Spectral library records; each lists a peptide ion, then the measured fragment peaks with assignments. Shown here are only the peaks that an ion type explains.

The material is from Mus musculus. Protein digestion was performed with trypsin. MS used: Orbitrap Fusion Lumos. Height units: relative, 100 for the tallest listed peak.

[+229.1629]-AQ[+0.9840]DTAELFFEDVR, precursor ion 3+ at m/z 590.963
102.055 (19.9) "imm. E"
120.081 (69.9) "imm. F"
175.119 (16.7) "y1"
230.170 (30.0) "intact tag"
245.076 (34.6) "int(Q[+0.9840]D)"
274.187 (76.9) "y2"
389.214 (10.6) "y3"
430.249 (9.4) "b2"
518.256 (19.8) "y4"
545.276 (36.0) "b3"
628.313 (20.5) "b4-H2O"
646.324 (36.8) "b4"
665.325 (53.3) "y5"
717.361 (49.2) "b5"
812.393 (46.1) "y6"
818.408 (14.6) "a6"
846.403 (100.0) "b6"
925.477 (16.4) "y7"
959.487 (22.0) "b7"
P(correct): 0.98

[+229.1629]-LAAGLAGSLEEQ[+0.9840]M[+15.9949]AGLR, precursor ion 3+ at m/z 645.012
102.055 (29.0) "imm. E"
175.119 (32.9) "y1"
230.170 (100.0) "intact tag"
343.254 (14.5) "b1"
345.224 (22.4) "y3"
414.291 (15.6) "b2"
416.261 (15.0) "y4"
485.328 (16.0) "b3"
542.350 (86.7) "b4"
563.296 (15.1) "y5"
627.439 (18.5) "a5"
628.342 (15.2) "y6-CH4SO"
655.434 (94.0) "b5"
726.470 (24.3) "b6"
757.384 (28.2) "y7-CH4SO"
783.493 (22.2) "b7"
821.382 (17.0) "y7"
852.513 (40.0) "b8-H2O"
870.523 (26.0) "b8"
886.427 (36.5) "y8-CH4SO"
950.423 (23.7) "y8"
P(correct): 0.98